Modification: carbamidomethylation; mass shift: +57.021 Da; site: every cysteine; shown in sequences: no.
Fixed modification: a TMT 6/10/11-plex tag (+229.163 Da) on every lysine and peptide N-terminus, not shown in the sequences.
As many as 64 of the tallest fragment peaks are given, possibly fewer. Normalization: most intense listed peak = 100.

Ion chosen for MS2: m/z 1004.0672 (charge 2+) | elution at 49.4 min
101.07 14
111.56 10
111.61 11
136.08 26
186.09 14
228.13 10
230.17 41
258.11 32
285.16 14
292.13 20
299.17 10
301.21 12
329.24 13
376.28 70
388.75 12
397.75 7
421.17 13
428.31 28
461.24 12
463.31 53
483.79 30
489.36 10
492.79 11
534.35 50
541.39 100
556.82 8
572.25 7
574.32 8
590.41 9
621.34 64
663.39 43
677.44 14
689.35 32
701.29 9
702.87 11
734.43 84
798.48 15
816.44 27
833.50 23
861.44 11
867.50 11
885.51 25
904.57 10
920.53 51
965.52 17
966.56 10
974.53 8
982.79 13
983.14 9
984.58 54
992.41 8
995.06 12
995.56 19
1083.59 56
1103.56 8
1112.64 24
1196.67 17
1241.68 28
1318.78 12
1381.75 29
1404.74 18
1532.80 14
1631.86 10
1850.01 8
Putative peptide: ACIDTALENLSTLK
Match confidence: 99%
Modifications: only the fixed ones | Formula: C81[13C]8H153N19[15N]2O28S | Explained intensity: 20% | Source protein: Fatty acid synthase (Fasn, P12785) | Taxon: Rattus norvegicus | Order taken from the database: T5-A6, N9-L10
Peak annotations: cleaved tag at 230.17, b1 at 301.21, y1 at 376.28, b2 at 461.24, y2 at 489.36, b3 at 574.32, y3 at 590.41, y4 at 677.44, b4 at 689.35, b6 at 861.44, y6 at 904.57, b7 at 974.53, parent-H2O^2 at 995.06, parent-NH3^2 at 995.56, b8 at 1103.56, y10 at 1318.78, b13 at 1631.86
Another precursor seems to contribute: VVLPCSVQEYQVGQLYSVAEASK [z=3] - b2 at 428.31, y2 at 463.31, y3 at 534.35, b3 at 541.39, y4 at 663.39, y5 at 734.43, b5 at 798.48, y6 at 833.50, b6 at 885.51, y7 at 920.53, b7 at 984.58, y8 at 1083.59, b8 at 1112.64, y9 at 1196.67, b9 at 1241.68, y11 at 1381.75, b10 at 1404.74, b11 at 1532.80

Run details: The sample was taken from Rattus norvegicus. The enzyme used for digestion was trypsin. Run on Q Exactive HF, fragmented with HCD.